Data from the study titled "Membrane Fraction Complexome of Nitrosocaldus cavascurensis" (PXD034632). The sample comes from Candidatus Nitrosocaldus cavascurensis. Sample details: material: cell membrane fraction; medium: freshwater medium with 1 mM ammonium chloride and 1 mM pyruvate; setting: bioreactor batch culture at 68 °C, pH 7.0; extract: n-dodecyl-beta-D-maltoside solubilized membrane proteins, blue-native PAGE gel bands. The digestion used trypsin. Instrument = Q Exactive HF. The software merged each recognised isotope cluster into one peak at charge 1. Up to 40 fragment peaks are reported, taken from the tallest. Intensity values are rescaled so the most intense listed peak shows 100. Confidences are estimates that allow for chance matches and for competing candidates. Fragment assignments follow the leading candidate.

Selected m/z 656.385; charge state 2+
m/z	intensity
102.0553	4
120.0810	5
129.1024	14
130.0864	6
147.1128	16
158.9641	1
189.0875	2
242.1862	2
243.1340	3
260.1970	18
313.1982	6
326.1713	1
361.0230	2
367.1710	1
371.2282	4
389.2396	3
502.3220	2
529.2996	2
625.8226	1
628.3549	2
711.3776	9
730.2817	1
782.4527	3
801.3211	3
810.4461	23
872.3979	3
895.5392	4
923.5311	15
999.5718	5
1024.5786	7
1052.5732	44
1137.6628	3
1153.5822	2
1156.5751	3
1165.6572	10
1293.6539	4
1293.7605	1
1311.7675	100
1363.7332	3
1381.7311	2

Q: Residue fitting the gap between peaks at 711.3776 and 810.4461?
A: The gap comes to 99.0685. The residue that fits is valine (V), residue mass 99.0684.

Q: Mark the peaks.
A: p at 1311.77, b10 at 1052.57, b8 at 810.45, y2 at 260.20, y1 at 147.11, b9 at 923.53, a2 at 129.10, b11 at 1165.66, b7 at 711.38, a10 at 1024.58, b3 at 313.20, y1-NH3 at 130.09, y9 at 999.57, a9 at 895.54, y3-H2O at 371.23, imm E at 102.06, y10-H2O at 1137.66, y3 at 389.24, LE internal at 243.13, a8 at 782.45, y2-H2O at 242.19, y4 at 502.32

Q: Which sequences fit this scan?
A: {"VGRPTAEVLELK": "99%"}

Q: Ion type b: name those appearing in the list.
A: b3, b7, b8, b9, b10 and b11.

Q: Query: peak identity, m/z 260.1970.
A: Identity of m/z 260.1970: y2 - the last 2 residues (LK), charge 1+.

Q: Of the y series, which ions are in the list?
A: y1, y2, y3, y4 and y9.